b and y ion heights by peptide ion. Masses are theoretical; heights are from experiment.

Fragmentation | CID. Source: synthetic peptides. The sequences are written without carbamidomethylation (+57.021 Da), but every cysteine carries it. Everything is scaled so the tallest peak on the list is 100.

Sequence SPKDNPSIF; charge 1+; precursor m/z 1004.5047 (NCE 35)
1) [313.187, 1] <b3>
2) [366.202, 1] <y3>
3) [428.214, 3] <b4>
4) [463.255, 3] <y4>
5) [542.257, 17] <b5>
6) [577.298, 3] <y5>
7) [639.310, 3] <b6>
8) [692.325, 1] <y6>
9) [726.342, 4] <b7>
10) [820.420, 39] <y7>
11) [839.426, 100] <b8>
12) [917.473, 2] <y8>

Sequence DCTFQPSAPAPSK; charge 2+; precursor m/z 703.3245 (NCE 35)
1) [234.145, 3] <y2>
2) [276.065, 5] <b2>
3) [285.666, 1] <y6^2>
4) [329.182, 1] <y7^2>
5) [331.198, 17] <y3>
6) [377.113, 6] <b3>
7) [441.738, 2] <y9^2>
8) [499.287, 36] <y5>
9) [515.272, 3] <y10^2>
10) [524.181, 7] <b4>
11) [565.796, 3] <y11^2>
12) [570.325, 6] <y6>
13) [645.811, 6] <y12^2>
14) [652.240, 37] <b5>
15) [657.357, 7] <y7>
16) [749.292, 1] <b6>
17) [754.409, 100] <y8>
18) [836.324, 2] <b7>
19) [882.468, 27] <y9>
20) [907.361, 16] <b8>
21) [1004.414, 2] <b9>
22) [1029.536, 8] <y10>
23) [1075.451, 16] <b10>
24) [1130.584, 14] <y11>
25) [1172.504, 4] <b11>
26) [1259.536, 17] <b12>

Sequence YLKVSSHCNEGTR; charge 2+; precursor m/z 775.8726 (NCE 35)
1) [276.167, 1] <y2>
2) [277.155, 1] <b2>
3) [333.188, 13] <y3>
4) [405.250, 6] <b3>
5) [408.224, 1] <b7^2>
6) [437.185, 2] <y7^2>
7) [462.231, 5] <y4>
8) [504.318, 36] <b4>
9) [524.217, 2] <y9^2>
10) [573.751, 4] <y10^2>
11) [576.274, 9] <y5>
12) [591.350, 4] <b5>
13) [609.782, 1] <b10^2>
14) [637.799, 56] <y11^2>
15) [638.293, 56] <b11^2>
16) [678.382, 8] <b6>
17) [688.817, 4] <b12^2>
18) [694.341, 11] <y12^2>
19) [736.304, 23] <y6>
20) [815.441, 13] <b7>
21) [873.363, 24] <y7>
22) [960.395, 23] <y8>
23) [975.472, 3] <b8>
24) [1047.427, 100] <y9>
25) [1089.515, 1] <b9>
26) [1146.496, 47] <y10>
27) [1218.557, 9] <b10>
28) [1274.591, 10] <y11>
29) [1275.579, 5] <b11>
30) [1376.626, 4] <b12>

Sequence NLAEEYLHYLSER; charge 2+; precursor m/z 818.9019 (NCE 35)
1) [228.134, 1] <b2>
2) [299.171, 8] <b3>
3) [304.162, 2] <y2>
4) [391.194, 19] <y3>
5) [402.704, 2] <y6^2>
6) [428.214, 4] <b4>
7) [459.246, 2] <y7^2>
8) [504.278, 29] <y4>
9) [557.257, 8] <b5>
10) [567.267, 1] <b9^2>
11) [605.299, 8] <y9^2>
12) [623.809, 1] <b10^2>
13) [667.325, 67] <b11^2>
14) [667.341, 67] <y5>
15) [669.820, 10] <y10^2>
16) [705.338, 77] <y11^2>
17) [720.320, 12] <b6>
18) [731.846, 1] <b12^2>
19) [761.880, 11] <y12^2>
20) [804.400, 100] <y6>
21) [833.404, 8] <b7>
22) [917.484, 52] <y7>
23) [970.463, 28] <b8>
24) [1080.547, 53] <y8>
25) [1133.526, 23] <b9>
26) [1209.590, 35] <y9>
27) [1246.610, 22] <b10>
28) [1333.642, 4] <b11>
29) [1338.632, 32] <y10>
30) [1409.670, 24] <y11>
31) [1462.685, 9] <b12>
32) [1522.754, 1] <y12>

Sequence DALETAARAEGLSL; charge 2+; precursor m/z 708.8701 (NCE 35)
1) [219.134, 21] <y2>
2) [300.155, 3] <b3>
3) [332.218, 2] <y3>
4) [373.214, 1] <y7^2>
5) [389.239, 13] <y4>
6) [408.732, 1] <y8^2>
7) [429.198, 4] <b4>
8) [444.251, 1] <y9^2>
9) [450.233, 1] <b9^2>
10) [514.754, 1] <b10^2>
11) [518.282, 7] <y5>
12) [530.246, 3] <b5>
13) [543.265, 17] <b11^2>
14) [559.296, 3] <y11^2>
15) [589.319, 9] <y6>
16) [599.807, 100] <b12^2>
17) [601.283, 7] <b6>
18) [615.838, 6] <y12^2>
19) [643.323, 90] <b13^2>
20) [651.357, 10] <y13^2>
21) [672.320, 10] <b7>
22) [745.420, 10] <y7>
23) [816.457, 13] <y8>
24) [828.421, 18] <b8>
25) [887.495, 4] <y9>
26) [899.458, 15] <b9>
27) [988.542, 9] <y10>
28) [1028.501, 61] <b10>
29) [1085.522, 19] <b11>
30) [1117.585, 3] <y11>
31) [1198.606, 93] <b12>
32) [1230.669, 1] <y12>
33) [1285.638, 1] <b13>

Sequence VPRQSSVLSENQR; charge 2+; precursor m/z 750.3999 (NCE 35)
1) [303.178, 10] <y2>
2) [328.180, 3] <b6^2>
3) [353.230, 31] <b3>
4) [377.714, 8] <b7^2>
5) [417.220, 48] <y3>
6) [434.256, 8] <b8^2>
7) [481.288, 17] <b4>
8) [510.259, 12] <y9^2>
9) [542.293, 9] <b10^2>
10) [546.263, 11] <y4>
11) [574.289, 8] <y10^2>
12) [599.315, 9] <b11^2>
13) [633.295, 23] <y5>
14) [652.339, 79] <y11^2>
15) [655.352, 28] <b6>
16) [663.344, 23] <b12^2>
17) [700.866, 100] <y12^2>
18) [746.379, 8] <y6>
19) [845.448, 14] <y7>
20) [867.505, 73] <b8>
21) [932.480, 22] <y8>
22) [954.537, 10] <b9>
23) [1019.512, 58] <y9>
24) [1083.579, 74] <b10>
25) [1147.570, 60] <y10>
26) [1197.622, 15] <b11>
27) [1325.681, 29] <b12>

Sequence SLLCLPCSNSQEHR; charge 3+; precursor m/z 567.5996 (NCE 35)
1) [175.119, 1] <y1>
2) [201.123, 7] <b2>
3) [221.114, 1] <y3^2>
4) [285.143, 1] <y4^2>
5) [312.178, 1] <y2>
6) [314.207, 3] <b3>
7) [429.197, 1] <y7^2>
8) [441.220, 1] <y3>
9) [474.238, 4] <b4>
10) [509.212, 2] <y8^2>
11) [557.738, 41] <y9^2>
12) [587.322, 5] <b5>
13) [614.280, 19] <y10^2>
14) [656.311, 1] <y5>
15) [684.375, 1] <b6>
16) [694.296, 62] <y11^2>
17) [750.838, 100] <y12^2>
18) [770.354, 1] <y6>
19) [807.380, 2] <y13^2>
20) [844.406, 1] <b7>
21) [857.386, 2] <y7>
22) [931.438, 1] <b8>
23) [1114.469, 1] <y9>
24) [1132.513, 1] <b10>
25) [1389.614, 1] <b12>